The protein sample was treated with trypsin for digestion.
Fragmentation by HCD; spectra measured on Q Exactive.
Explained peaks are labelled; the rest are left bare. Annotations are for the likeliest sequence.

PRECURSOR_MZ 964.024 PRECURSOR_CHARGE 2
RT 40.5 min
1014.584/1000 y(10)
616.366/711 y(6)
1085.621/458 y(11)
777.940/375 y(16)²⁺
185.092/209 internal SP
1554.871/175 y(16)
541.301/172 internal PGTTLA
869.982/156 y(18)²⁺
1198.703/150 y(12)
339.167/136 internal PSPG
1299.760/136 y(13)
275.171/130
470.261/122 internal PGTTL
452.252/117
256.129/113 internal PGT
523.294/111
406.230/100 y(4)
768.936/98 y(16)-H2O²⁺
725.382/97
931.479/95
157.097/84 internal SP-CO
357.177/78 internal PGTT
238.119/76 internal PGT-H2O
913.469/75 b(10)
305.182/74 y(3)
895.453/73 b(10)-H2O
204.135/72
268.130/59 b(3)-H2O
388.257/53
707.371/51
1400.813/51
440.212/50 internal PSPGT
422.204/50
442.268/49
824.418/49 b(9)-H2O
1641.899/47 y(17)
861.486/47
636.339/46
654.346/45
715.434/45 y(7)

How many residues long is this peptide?
It has 20 residues.

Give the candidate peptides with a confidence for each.
TSPSPGTTLAPTTVPITSAK
Estimated probability: 0.99